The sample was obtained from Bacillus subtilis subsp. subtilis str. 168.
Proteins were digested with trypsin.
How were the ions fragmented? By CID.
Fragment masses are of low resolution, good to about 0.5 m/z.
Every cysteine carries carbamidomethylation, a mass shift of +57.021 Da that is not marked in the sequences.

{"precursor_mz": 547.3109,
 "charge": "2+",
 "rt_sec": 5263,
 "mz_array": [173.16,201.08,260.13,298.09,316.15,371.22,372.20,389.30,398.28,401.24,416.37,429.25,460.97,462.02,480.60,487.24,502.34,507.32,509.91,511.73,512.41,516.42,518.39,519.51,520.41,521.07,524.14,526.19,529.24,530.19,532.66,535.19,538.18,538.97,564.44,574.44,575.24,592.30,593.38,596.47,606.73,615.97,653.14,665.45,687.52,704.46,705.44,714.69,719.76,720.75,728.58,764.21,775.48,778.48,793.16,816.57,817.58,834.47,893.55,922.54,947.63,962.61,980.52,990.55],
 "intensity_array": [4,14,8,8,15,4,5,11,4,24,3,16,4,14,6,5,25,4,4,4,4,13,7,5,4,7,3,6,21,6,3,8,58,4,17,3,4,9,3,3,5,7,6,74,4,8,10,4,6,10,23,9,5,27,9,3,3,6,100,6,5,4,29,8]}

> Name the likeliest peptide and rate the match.
LSDIYLELK [confident, 99%]

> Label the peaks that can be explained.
[(173.16, "a2"), (201.08, "b2"), (260.13, "y2"), (298.09, "b3-H2O"), (316.15, "b3"), (371.22, "y3-H2O"), (372.20, "y3-NH3"), (389.30, "y3"), (401.24, "a4"), (429.25, "b4"), (502.34, "y4"), (538.18, "parent-H2O++"), (592.30, "b5"), (593.38, "b5 M+1"), (665.45, "y5"), (705.44, "b6"), (778.48, "y6"), (834.47, "b7"), (893.55, "y7"), (947.63, "b8"), (962.61, "y8-H2O"), (980.52, "y8")]

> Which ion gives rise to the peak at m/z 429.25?
m/z 429.25: b4, the first 4 residues (LSDI), charge 1+.

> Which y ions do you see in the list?
y2, y3, y4, y5, y6, y7 and y8.

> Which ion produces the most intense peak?
The identity of the m/z 893.55 peak is y7: the last 7 residues (DIYLELK), charge 1+.

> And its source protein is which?
SPbeta prophage-derived glycosyltransferase SunS (sunS, O31986), residues 3 to 11.